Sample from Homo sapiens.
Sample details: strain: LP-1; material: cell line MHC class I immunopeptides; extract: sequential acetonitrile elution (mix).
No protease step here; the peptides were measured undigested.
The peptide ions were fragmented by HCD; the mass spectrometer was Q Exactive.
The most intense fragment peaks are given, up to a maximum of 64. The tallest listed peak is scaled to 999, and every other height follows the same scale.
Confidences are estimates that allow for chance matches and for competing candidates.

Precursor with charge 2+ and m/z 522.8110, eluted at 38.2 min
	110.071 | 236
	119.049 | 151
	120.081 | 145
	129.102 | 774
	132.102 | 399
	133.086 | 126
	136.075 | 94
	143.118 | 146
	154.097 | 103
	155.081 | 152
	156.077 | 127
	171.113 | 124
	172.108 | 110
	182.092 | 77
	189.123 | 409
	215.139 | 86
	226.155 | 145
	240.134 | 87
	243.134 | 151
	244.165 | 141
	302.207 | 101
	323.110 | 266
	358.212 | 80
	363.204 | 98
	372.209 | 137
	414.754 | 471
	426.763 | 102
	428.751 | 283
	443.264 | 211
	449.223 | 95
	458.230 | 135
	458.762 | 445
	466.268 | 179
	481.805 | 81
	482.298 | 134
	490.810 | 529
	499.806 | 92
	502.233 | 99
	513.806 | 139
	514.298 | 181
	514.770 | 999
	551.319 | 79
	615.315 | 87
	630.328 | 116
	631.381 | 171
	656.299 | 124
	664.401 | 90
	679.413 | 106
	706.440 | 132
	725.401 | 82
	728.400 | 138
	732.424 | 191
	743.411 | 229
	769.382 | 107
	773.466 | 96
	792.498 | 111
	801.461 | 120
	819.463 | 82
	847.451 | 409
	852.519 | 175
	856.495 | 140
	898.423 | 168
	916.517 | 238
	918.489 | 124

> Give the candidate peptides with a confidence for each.
KPM[+15.9949]EKLLGL
Posterior probability: 0.99

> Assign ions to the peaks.
132.102 = y1, 189.123 = y2, 302.207 = y3, 819.463 = y7, 916.517 = y8, 458.762 = y8^2, 226.155 = b2, 502.233 = b4, 630.328 = b5, 743.411 = b6, 372.209 = b6^2, 856.495 = b7, 428.751 = b7^2, 171.113 = y2-H2O, 801.461 = y7-H2O, 852.519 = y8-CH4SO, 426.763 = y8-CH4SO^2, 679.413 = b6-CH4SO, 725.401 = b6-H2O, 363.204 = b6-H2O^2, 792.498 = b7-CH4SO, 490.810 = parent-CH4SO^2, 513.806 = parent-H2O^2, 514.298 = parent-NH3^2, 615.315 = internal PM[+15.9949]EKL, 728.400 = internal PM[+15.9949]EKLL